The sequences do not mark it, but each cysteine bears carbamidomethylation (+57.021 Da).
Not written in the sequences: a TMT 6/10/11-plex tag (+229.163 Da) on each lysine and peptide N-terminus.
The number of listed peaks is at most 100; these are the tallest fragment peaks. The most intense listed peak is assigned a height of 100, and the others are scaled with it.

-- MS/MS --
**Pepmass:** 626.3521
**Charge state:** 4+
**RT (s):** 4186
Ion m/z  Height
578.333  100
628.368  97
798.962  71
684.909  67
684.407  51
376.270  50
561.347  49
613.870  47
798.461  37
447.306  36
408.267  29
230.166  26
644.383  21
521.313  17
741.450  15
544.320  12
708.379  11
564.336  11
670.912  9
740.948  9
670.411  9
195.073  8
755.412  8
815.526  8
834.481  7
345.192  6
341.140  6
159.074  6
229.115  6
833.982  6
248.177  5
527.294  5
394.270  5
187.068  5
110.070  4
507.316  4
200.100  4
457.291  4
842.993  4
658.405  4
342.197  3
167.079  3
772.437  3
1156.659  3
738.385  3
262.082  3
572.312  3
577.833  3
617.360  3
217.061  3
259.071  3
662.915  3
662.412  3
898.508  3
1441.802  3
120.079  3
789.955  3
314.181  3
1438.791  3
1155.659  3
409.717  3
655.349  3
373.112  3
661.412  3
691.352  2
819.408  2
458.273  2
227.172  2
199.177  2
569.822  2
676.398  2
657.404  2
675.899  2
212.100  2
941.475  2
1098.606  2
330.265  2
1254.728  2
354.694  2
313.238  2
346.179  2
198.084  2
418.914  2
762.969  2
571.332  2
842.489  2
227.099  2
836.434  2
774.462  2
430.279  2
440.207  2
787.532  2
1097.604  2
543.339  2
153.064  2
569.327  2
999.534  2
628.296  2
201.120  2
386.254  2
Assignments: 159.074 [internal DA-CO], 187.068 [internal DA], 199.177 [internal LL-CO], 200.100 [internal AQ], 201.120 [internal LD-CO], 227.099 [internal PE], 227.172 [internal LL], 229.115 [internal LD], 230.166 [cleaved tag], 262.082 [internal M[Oxidation]N], 341.140 [internal PEN], 342.197 [internal LLD], 345.192 [b1], 346.179 [y4-NH3++], 354.694 [y4++], 376.270 [y1], 408.267 [b3++], 430.279 [a2], 440.207 [internal PENV], 447.306 [y2], 458.273 [b2], 521.313 [b5++], 543.339 [y3-H2O], 544.320 [y3-NH3], 561.347 [y3], 569.327 [b6-H2O++], 569.822 [b6-NH3++], 578.333 [b6++], 644.383 [y4-CH4SO], 675.899 [b8-NH3++], 676.398 [b8-NH3++ isotope], 684.407 [b8++], 684.909 [b8++ isotope], 691.352 [y4-NH3], 708.379 [y4], 740.948 [b9++], 741.450 [b9++ isotope], 772.437 [y5-CH4SO], 787.532 [a3], 789.955 [b10-NH3++], 798.461 [b10++], 798.962 [b10++ isotope], 815.526 [b3], 819.408 [y5-NH3], 833.982 [b11++], 834.481 [b11++ isotope], 836.434 [y5], 1155.659 [b6], 1156.659 [b6 isotope], 1254.728 [b7]
Assignment: DLKPENVLLDAQM[Oxidation]NAK
Confidence: secure
Alternative assignments: nothing close
Modified residues: oxidation on M13
Calculated mass: 2501.4132 Da
Error: -13.5 ppm
Cleavages seen: 14 of 15
Species: Mus musculus
Precursor neutral mass: 2501.379 Da
Order not fixed by the main ion series: P4-E5

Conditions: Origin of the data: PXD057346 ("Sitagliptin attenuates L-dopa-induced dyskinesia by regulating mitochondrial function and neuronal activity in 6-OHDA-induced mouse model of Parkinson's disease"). The sample comes from Mus musculus. Striatal proteins digested on S-Trap with trypsin/LysC, TMT 11-plex labelled, pooled, high-pH reversed-phase fractionated into 24 fractions; nanoLC on C18 with Orbitrap Exploris 240 plus FAIMS Pro (CV -45/-60), HCD MS/MS. The sample: run type: fraction series; material: striatum; mixed conditions: vehicle + L-dopa and sitagliptin + L-dopa; fraction: fraction 01. The peptides come from proteins digested with trypsin. Instrument = Orbitrap Exploris 240; fragmentation = HCD.